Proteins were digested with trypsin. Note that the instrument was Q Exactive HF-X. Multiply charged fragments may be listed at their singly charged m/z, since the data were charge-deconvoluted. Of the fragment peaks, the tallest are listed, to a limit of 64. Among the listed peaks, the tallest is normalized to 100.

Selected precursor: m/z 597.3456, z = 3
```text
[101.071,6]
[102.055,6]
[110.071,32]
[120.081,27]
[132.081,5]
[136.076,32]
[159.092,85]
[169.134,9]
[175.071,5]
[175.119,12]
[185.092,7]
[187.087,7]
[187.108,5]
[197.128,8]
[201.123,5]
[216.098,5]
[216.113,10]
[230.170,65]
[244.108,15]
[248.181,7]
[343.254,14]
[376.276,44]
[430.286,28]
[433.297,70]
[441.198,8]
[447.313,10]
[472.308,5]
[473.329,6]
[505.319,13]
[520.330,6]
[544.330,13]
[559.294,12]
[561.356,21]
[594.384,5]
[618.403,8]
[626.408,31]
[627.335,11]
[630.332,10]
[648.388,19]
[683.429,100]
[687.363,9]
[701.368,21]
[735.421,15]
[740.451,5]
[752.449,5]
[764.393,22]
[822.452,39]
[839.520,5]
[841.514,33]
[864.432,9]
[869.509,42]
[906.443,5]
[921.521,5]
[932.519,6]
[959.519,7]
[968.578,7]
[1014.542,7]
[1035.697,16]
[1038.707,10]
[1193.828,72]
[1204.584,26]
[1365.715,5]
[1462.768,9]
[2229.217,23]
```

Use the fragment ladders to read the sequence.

The uncharged mass of the precursor at m/z 597.3456 (3+) is 1789.015 Da.

y ladder as read from the C-terminus, with water plus a proton (19.018) as the base:
y1 376.276: +357.258 = K(+229.16)
y2 433.297: +57.021 = G
y3 561.356: +128.059 = Q
y4 648.388: +87.032 = S
y5 735.421: +87.033 = S
y6 822.452: +87.031 = S
y7 921.521: +99.069 = V
From the end of the y ladder to the whole peptide (MH+): 868.50 = a gap (residues unknown)

The b series goes from the N-terminus, and its starting value is a proton (1.007):
b1 343.254: +342.247 = L/I with the terminal +229.16
b2 430.286: +87.032 = S
b4 626.408: +196.122 = possibly P + V
b5 683.429: +57.021 = G
b6 869.509: +186.080 = W
b7 968.578: +99.069 = V

These steps get as far as [+229.1629]-LS(196.122 Da)GWVSSSQGK[+229.1629], leaving the gaps open. I and L are not distinguished.

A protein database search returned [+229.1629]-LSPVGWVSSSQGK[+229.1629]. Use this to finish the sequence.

- PV: calculated 196.121, observed 196.122
The whole peptide comes to 1789.014 Da, against 1789.015 measured.

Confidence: confident, 99%
Fragment assignments:
Imm-Q 101.071
Imm-W 159.092
internal PV-CO 169.134
internal SS 175.071
internal SP 185.092
internal VS 187.108
internal PV 197.128
internal SQ 216.098
internal GW-CO 216.113
tag ion 230.170
internal GW 244.108
b1+ 343.254
y1+ 376.276
b2+ 430.286
y2+ 433.297
y3-NH3+ 544.330
y3+ 561.356
b4+ 626.408
y4+ 648.388
b5+ 683.429
y5+ 735.421
y6+ 822.452
a6+ 841.514
b6+ 869.509
y7+ 921.521
b7+ 968.578